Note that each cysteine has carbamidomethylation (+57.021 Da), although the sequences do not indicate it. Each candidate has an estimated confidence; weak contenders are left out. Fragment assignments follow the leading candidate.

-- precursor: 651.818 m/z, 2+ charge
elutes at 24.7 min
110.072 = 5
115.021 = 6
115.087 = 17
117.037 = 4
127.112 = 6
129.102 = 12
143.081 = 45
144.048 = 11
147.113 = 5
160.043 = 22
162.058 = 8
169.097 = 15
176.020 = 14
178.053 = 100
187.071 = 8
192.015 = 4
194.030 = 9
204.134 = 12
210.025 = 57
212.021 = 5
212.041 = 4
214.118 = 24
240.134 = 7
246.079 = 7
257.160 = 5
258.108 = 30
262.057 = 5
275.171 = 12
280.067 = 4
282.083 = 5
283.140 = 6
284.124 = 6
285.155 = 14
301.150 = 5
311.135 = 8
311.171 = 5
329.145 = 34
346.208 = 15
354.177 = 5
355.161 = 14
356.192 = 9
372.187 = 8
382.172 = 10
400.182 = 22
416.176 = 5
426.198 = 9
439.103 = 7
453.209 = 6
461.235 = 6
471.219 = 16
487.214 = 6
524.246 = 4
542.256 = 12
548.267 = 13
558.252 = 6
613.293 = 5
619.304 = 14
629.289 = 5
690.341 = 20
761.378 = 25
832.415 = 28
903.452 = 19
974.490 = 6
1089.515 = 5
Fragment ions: 143.08 = b2 | 329.15 = b4 | 258.11 = int(AAD) | 832.42 = y10 | 761.38 = y9 | 214.12 = b3 | 400.18 = b5 | 690.34 = y8 | 903.45 = y11 | 115.09 = a2 | 471.22 = b6 | 346.21 = y4 | 619.30 = y7 | 285.16 = int(AAAA) | 548.27 = y6 | 275.17 = y3 | 129.10 = y1-H2O | 204.13 = y2 | 542.26 = b7 | 382.17 = b5-H2O | 311.14 = b4-H2O | 187.07 = int(AD) | 372.19 = y9-H2O²⁺ | 461.24 = y5 | 453.21 = b6-H2O | 974.49 = y12 | 1089.52 = y13 | 301.15 = a4 | 257.16 = y3-H2O | 147.11 = y1 | 613.29 = b8 | 524.25 = b7-H2O
Match: AAADAAAAAASDAAGK
Probability: 99%
Molecular formula: C52H87N17O22
Theoretical neutral mass: 1301.6212 Da
Bonds covered: 14 of 15
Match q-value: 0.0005
Neutral mass: 1301.621 Da
Order not fixed by the main ion series: none

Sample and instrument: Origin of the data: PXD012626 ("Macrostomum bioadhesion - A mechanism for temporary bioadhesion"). The sample originates from Macrostomum lignano. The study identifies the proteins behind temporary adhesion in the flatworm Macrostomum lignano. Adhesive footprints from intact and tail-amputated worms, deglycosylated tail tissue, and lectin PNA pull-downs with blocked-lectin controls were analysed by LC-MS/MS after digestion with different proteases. Conditions of this sample: strain: DV1; material: adhesive footprints. The digestion used trypsin. MS2 spectra: HCD, acquired on Q Exactive.